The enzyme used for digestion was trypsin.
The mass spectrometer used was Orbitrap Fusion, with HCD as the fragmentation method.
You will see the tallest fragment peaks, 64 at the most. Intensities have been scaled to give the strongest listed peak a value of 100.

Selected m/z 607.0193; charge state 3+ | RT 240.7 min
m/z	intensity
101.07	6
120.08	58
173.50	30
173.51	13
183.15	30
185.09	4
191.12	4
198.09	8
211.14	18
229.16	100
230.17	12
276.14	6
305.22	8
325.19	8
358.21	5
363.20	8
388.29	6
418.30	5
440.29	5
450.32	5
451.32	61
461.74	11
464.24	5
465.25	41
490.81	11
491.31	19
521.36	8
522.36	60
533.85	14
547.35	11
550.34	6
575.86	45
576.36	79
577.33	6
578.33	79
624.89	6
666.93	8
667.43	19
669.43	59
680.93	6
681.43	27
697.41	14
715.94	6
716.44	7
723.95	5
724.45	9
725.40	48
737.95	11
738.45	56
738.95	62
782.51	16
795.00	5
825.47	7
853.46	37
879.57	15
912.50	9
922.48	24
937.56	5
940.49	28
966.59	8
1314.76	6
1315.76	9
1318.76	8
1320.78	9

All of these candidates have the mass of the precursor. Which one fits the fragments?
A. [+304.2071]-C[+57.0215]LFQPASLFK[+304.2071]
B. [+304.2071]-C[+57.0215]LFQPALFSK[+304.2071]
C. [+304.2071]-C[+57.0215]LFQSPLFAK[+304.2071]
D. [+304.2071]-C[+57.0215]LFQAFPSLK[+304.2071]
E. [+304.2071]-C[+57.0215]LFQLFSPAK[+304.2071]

Candidate C. Matched b and y ions by option: 6 for A, 6 for B, 12 for C, 6 for D and 7 for E.

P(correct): 99%
Fragment matches:
- 101.07: Q immonium
- 120.08: F immonium
- 183.15: int(PL-CO)
- 185.09: int(SP)
- 211.14: int(PL)
- 276.14: int(FQ)
- 305.22: tag ion
- 358.21: int(PLF)
- 440.29: y5++
- 451.32: y1+
- 465.25: b1+
- 522.36: y2+
- 550.34: a2+
- 578.33: b2+
- 669.43: y3+
- 697.41: a3+
- 725.40: b3+
- 782.51: y4+
- 825.47: a4+
- 853.46: b4+
- 879.57: y5+
- 912.50: a5+
- 922.48: b5-H2O+
- 940.49: b5+
- 966.59: y6+